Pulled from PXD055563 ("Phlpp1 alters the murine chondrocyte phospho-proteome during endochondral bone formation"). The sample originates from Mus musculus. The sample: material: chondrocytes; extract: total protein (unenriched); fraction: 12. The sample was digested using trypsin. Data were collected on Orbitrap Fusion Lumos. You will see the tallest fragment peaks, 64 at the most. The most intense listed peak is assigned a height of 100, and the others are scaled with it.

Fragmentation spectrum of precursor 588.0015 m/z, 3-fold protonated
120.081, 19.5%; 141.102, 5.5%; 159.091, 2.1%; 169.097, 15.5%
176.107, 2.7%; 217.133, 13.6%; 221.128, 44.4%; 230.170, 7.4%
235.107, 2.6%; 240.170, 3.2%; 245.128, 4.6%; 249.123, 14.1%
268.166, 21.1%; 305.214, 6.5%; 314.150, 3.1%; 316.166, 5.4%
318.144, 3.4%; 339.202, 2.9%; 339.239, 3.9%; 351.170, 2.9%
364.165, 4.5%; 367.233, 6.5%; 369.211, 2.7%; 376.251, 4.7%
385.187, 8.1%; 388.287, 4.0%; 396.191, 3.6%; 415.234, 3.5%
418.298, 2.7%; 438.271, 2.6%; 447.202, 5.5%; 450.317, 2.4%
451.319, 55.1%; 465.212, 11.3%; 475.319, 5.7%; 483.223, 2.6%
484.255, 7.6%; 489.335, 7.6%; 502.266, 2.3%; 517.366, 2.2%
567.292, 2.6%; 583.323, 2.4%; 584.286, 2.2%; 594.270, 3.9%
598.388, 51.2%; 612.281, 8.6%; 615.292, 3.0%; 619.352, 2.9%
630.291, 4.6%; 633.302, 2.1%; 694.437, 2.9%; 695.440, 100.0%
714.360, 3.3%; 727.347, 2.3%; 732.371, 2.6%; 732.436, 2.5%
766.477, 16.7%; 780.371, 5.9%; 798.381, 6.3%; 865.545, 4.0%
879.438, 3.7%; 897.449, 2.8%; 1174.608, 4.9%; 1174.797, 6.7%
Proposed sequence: TFFSFPAVVAPFK(tmtpro), probability 99%
Modifications: a TMTpro tag on K13; Elemental formula: C83[13C]7H129N15[15N]2O19; Backbone bonds with an ion: 11 of 12; From protein: Glycine--tRNA ligase (Gars1, Q9CZD3); Residues: 593-605; Protein's organism: Mus musculus
Peak annotations: 695.440 [y3], 451.319 [y1], 598.388 [y2], 221.128 [a2], 268.166 [internal PAV], 120.081 [F immonium], 766.477 [y4], 169.097 [internal PA], 249.123 [b2], 217.133 [internal FP-CO], 465.212 [b4-H2O], 612.281 [b5-H2O], 367.233 [internal PAVV], 305.214 [intact tag], 798.381 [b7], 780.371 [b7-H2O], 141.102 [internal PA-CO], 316.166 [internal FPA], 245.128 [internal FP], 630.291 [b5], 865.545 [y5], 879.438 [b8-H2O], 396.191 [b3], 415.234 [internal FPAV], 897.449 [b8], 483.223 [b4], 438.271 [internal PAVVA], 235.107 [internal FS], 727.347 [b6]